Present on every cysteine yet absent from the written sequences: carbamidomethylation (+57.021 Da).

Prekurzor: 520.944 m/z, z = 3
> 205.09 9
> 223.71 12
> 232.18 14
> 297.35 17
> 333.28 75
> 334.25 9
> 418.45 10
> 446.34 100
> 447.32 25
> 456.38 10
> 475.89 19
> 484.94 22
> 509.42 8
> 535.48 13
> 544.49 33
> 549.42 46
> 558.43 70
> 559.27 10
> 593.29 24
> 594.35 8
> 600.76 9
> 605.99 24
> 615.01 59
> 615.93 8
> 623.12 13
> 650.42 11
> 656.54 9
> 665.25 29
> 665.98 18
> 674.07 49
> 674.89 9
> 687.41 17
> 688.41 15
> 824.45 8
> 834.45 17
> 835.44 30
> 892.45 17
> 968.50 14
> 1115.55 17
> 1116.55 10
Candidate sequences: unidentified
Neutral mass: 1559.810 Da

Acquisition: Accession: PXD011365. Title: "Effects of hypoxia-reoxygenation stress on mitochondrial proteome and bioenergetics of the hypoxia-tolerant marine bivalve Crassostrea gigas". The material is from Magallana gigas. The proteins had been digested by trypsin. Fragmentation type: CID. MS2 resolution: low (0.5 m/z tolerance).